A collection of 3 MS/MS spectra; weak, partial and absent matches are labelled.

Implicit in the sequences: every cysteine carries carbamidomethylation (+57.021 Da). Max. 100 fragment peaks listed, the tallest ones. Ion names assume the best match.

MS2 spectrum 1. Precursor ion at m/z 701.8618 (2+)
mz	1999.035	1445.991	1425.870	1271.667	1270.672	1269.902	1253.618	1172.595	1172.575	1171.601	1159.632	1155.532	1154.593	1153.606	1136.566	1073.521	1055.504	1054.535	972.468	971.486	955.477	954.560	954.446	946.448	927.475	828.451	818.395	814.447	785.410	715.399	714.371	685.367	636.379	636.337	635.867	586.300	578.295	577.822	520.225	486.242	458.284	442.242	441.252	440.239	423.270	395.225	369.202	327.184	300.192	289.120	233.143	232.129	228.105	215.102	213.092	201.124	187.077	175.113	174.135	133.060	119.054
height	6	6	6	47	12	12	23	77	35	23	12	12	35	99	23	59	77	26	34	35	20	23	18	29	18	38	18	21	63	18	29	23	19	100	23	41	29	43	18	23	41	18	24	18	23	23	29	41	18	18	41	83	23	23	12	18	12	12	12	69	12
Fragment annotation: y1 +N = 133.06 | y2 +V = 232.13 | b7 = 714.37 | b8 +A = 785.41 | b10 +GE = 971.49 | b12 +TV = 1171.60 | b13 +V = 1270.67 | y2-NH3 = 215.10 | b10-NH3 = 954.45 | b11-H2O = 1054.54 | b11-NH3 = 1055.50 | b12-H2O = 1153.61 | b13-NH3 = 1253.62 | internal SVL = 300.19
Top hit: TGSVLQQAGETVVN - likely

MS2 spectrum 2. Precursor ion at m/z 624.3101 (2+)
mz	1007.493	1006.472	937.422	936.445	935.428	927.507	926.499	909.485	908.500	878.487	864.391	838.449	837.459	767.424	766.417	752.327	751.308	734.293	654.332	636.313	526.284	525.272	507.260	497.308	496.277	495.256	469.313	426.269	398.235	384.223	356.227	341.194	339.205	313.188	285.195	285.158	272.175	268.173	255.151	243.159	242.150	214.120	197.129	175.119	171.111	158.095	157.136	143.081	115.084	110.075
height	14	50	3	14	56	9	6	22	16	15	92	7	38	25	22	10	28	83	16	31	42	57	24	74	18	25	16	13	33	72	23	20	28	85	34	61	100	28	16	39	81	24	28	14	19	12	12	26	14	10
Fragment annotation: y1 +R = 175.12 | y2 +P = 272.18 | y6 = 751.31 | y7 +I = 864.39 | y8 +A = 935.43 | y9 +A = 1006.47 | b2 +AA = 143.08 | b3 +V = 242.15 | b4 +A = 313.19 | b5 +A = 384.22 | b6 +I = 497.31 | y1-NH3 = 158.10 | y3-H3PO4 = 341.19 | y5-H3PO4 = 525.27 | y6-NH3 = 734.29 | y7-H3PO4 = 766.42 | y8-H3PO4 = 837.46 | y9-H3PO4 = 908.50 | b10-H3PO4 = 878.49 | a5 = 356.23 | a6 = 469.31 | internal IQP = 339.21
Top hit: AAVAAIQPSS(ph)PR - very likely / AAVAAIQPS(ph)SPR - long shot
Positional isomers that this scan does not fully resolve.
Calculated mass: 1246.6071 Da
Share of listed intensity explained: 63%
Backbone bonds with an ion: 7 of 11

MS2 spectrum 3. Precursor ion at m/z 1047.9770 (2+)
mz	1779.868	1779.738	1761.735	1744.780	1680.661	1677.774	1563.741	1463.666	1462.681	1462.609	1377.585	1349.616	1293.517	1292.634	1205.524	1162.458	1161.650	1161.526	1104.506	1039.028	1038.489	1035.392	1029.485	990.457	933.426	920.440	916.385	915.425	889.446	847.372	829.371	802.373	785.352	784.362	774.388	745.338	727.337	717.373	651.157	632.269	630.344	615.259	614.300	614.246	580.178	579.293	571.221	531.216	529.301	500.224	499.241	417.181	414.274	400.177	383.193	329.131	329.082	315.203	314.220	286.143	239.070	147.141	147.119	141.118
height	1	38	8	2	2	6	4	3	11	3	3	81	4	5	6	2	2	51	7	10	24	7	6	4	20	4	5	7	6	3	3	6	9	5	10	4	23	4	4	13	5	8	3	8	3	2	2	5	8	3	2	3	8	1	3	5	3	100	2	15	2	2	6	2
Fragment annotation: y3 +PAK = 315.20 | y4 +V = 414.27 | y5 +D = 529.30 | y6 +T = 630.34 | y7 +S = 717.37 | y8 +G = 774.39 | y12 = 1104.51 | y13 +G = 1161.53 | y15 +GM = 1349.62 | y16 +I = 1462.68 | y17 +T = 1563.74 | y18 +N = 1677.77 | b3 +DAV = 286.14 | b4 +M = 417.18 | b5 +N = 531.22 | b6 +T = 632.27 | b8 +IG = 802.37 | b9 +M = 933.43 | b10 +G = 990.46 | b13 +GGT = 1205.52 | b15 +N(deam)G = 1377.59 | b18 +STD = 1680.66 | b19 +V = 1779.74 | y11-H2O = 1029.49 | b7-H2O = 727.34 | b8-H2O = 784.36 | b8-NH3 = 785.35 | b9-NH3 = 916.39 | b19-H2O = 1761.74 | parent-H2O^2 = 1038.49 | internal DVPA = 383.19
Top hit: DAVMNTIGMGGGTN(deam)GSTDVPAK picked at isotope +1 - very likely
Calculated mass: 2092.9405 Da
Share of listed intensity explained: 80%
Backbone bonds with an ion: 15 of 21

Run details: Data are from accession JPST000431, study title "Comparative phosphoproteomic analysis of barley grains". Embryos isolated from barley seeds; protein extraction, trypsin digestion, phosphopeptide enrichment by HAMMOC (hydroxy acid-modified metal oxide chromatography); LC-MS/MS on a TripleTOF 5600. The digestion used trypsin. What were the spectra measured on? TripleTOF 5600.